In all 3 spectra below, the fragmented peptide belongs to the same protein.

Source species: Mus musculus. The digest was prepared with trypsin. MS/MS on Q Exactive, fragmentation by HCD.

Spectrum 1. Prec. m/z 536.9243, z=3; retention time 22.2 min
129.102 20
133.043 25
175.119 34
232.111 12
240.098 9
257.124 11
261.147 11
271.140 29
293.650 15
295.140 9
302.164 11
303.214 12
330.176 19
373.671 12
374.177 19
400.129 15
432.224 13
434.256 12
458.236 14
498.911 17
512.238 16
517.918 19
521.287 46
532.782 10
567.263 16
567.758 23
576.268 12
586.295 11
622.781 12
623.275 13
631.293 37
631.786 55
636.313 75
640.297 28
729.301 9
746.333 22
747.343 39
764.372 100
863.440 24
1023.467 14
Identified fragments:
- 175.119: y(1) +R
- 303.214: y(2) +K
- 434.256: y(3) +M
- 521.287: y(4) +S
- 261.147: y(4)++
- 636.313: y(5) +D
- 764.372: y(6) +Q
- 863.440: y(7) +V
- 432.224: y(7)++
- 1023.467: y(8) +C[Carbamidomethyl]
- 512.238: y(8)++
- 576.268: y(9)++ +Q
- 640.297: y(10)++ +Q
- 330.176: b(2) +SK[GG]
- 458.236: b(3) +Q
- 586.295: b(4) +Q
- 293.650: b(4)++
- 746.333: b(5) +C[Carbamidomethyl]
- 747.343: y(6)-NH3
- 374.177: y(6)-NH3++
- 567.263: y(9)-H2O++
- 567.758: y(9)-NH3++
- 631.293: y(10)-H2O++
- 631.786: y(10)-NH3++
- 729.301: b(5)-NH3
- 257.124: QQ internal
- 133.043: immonium C(cam)
Suggested sequence: SK[GG]QQC[Carbamidomethyl]VQDSMKR [99%]

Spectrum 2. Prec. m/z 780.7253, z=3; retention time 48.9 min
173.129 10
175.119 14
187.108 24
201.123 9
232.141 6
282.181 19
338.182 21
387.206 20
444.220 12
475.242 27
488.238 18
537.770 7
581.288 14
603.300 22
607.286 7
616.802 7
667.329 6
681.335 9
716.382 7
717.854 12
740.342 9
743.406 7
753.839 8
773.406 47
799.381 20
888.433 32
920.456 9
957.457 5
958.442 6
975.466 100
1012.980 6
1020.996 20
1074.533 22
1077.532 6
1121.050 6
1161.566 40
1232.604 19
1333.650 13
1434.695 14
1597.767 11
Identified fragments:
- 175.119: y(1) +R
- 338.182: y(2) +Y
- 475.242: y(3) +H
- 603.300: y(4) +Q
- 716.382: y(5) +L
- 773.406: y(6) +G
- 387.206: y(6)++
- 888.433: y(7) +D
- 975.466: y(8) +S
- 488.238: y(8)++
- 1074.533: y(9) +V
- 537.770: y(9)++
- 1161.566: y(10) +S
- 581.288: y(10)++
- 1232.604: y(11) +A
- 616.802: y(11)++
- 1333.650: y(12) +T
- 667.329: y(12)++
- 1434.695: y(13) +T
- 717.854: y(13)++
- 1597.767: y(14) +Y
- 799.381: y(14)++
- 920.456: y(15)++ +K[GG]
- 1020.996: y(17)++ +SN
- 1077.532: y(18)++ +L
- 1121.050: y(19)++ +S
- 187.108: b(2) +VS
- 743.406: b(6)
- 957.457: y(8)-H2O
- 958.442: y(8)-NH3
- 282.181: b(3)-H2O
- 173.129: SL-CO internal
- 201.123: SL internal
- 444.220: SNK[GG] internal
- 607.286: SNK[GG]Y internal
Suggested sequence: VSLSNK[GG]YTTASVSDGLQHYR [99%]

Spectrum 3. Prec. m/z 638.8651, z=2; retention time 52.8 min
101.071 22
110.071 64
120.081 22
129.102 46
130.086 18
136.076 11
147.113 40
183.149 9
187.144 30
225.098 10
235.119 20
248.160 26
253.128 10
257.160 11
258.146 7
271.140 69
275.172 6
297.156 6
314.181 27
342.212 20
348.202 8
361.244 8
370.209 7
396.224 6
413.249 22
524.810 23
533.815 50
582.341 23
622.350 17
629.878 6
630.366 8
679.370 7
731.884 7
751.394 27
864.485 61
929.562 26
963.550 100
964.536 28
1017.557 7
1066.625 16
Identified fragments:
- 147.113: y(1) +K
- 248.160: y(2) +T
- 361.244: y(3) +L
- 622.350: y(5) +NF
- 751.394: y(6) +E
- 864.485: y(7) +L
- 963.550: y(8) +V
- 314.181: b(2) +AK[GG]
- 413.249: b(3) +V
- 129.102: y(1)-H2O
- 130.086: y(1)-NH3
- 297.156: b(2)-NH3
- 396.224: b(3)-NH3
- 342.212: K[GG]V internal
- 120.081: immonium F
Suggested sequence: AK[GG]VLENFLTK [99%]

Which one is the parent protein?
E3 ubiquitin/ISG15 ligase TRIM25 (Trim25, Q61510).

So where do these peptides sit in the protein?
SKQQCVQDSMKR (224-235), AKVLENFLTK (443-452), VSLSNKYTTASVSDGLQHYR (475-494).

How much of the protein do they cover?
Covered residues: 42/634 (7%).